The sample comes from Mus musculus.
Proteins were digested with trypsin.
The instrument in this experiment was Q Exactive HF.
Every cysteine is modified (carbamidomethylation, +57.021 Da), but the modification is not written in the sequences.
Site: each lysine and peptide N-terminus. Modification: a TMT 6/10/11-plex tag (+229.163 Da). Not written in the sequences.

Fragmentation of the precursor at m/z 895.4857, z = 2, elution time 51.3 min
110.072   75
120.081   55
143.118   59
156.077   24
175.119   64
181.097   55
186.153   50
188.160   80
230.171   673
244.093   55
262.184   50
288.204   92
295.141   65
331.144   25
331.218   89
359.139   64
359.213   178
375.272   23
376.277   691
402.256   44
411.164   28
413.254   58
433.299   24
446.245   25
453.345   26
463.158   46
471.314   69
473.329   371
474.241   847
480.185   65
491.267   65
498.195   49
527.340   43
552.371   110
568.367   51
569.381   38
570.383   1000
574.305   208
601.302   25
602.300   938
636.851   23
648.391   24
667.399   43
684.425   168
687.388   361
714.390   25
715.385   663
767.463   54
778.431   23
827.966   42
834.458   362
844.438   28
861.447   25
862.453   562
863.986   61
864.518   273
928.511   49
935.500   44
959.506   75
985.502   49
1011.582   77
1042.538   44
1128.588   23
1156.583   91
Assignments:
ion	m/z
F immonium	120.081
intact tag	230.171
int. DQ	244.093
a1	331.218
int. PM(+15.99)N	359.139
b1	359.213
y1	376.277
a2	446.245
y2	473.329
b2	474.241
y3-H2O	552.371
y3	570.383
a3	574.305
b3	602.300
y4-NH3	667.399
y4	684.425
a4	687.388
b4	715.385
y5-CH4SO	767.463
a5	834.458
b5-H2O	844.438
b5	862.453
y6-CH4SO	864.518
y6	928.511
b6	959.506
y7-CH4SO	1011.582
b7-CH4SO	1042.538
b8-CH4SO	1156.583
Sequence: EDQIFPM(+15.99)NPPK
Match confidence: 0.99
Mods: oxidation on M7 | Molecular formula: C75[13C]8H130N16[15N]2O23S | Monoisotopic mass: 1788.9486 Da | Precursor error: +4.6 ppm | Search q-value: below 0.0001 | From protein: Myosin-2 (Myh2, G3UW82) | Protein's organism: Mus musculus | Measured neutral mass: 1788.957 Da